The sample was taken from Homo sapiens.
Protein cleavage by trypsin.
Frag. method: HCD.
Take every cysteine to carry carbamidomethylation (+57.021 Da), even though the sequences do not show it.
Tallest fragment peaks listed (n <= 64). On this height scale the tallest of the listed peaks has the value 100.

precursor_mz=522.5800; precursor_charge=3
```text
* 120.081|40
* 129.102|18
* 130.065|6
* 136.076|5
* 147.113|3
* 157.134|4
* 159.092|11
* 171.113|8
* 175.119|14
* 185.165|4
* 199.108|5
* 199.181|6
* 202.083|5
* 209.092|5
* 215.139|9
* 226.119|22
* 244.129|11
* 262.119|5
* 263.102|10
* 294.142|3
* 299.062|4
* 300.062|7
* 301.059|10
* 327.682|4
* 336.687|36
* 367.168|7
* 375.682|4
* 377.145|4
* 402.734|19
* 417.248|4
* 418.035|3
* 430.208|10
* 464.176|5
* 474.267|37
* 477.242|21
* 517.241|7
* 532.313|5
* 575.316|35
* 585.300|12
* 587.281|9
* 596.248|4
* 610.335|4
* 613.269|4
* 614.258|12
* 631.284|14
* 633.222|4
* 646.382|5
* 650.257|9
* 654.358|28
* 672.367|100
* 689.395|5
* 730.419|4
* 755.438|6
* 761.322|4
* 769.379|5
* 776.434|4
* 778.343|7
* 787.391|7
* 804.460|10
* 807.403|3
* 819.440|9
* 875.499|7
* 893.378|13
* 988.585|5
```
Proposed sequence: DKWSNFDPTGLER isolated at M+1
How sure: fairly high, 90%
Modified residues: none
Chemical formula: C69H101N19O23
Matched intensity: 65%
Observed mass: 1564.718 Da (M+1 peak)
Order not shown by the fragments: D1-K2, L11-E12
Fragment assignments:
- 120.08: immonium F
- 159.09: immonium W
- 171.11: int GL
- 175.12: y1
- 199.11: int PT
- 202.08: int SN
- 226.12: b2-18
- 244.13: b2
- 262.12: int NF
- 263.10: int FD
- 327.68: y6-18^2
- 336.69: y6^2
- 377.15: int NFD
- 417.25: y3
- 430.21: b3
- 464.18: int SNFD
- 474.27: y4
- 517.24: b4
- 575.32: y5
- 613.27: b5-18
- 614.26: b5-17
- 631.28: b5
- 654.36: y6-18
- 672.37: y6
- 761.32: b6-17
- 769.38: y7-18
- 787.39: y7
- 893.38: b7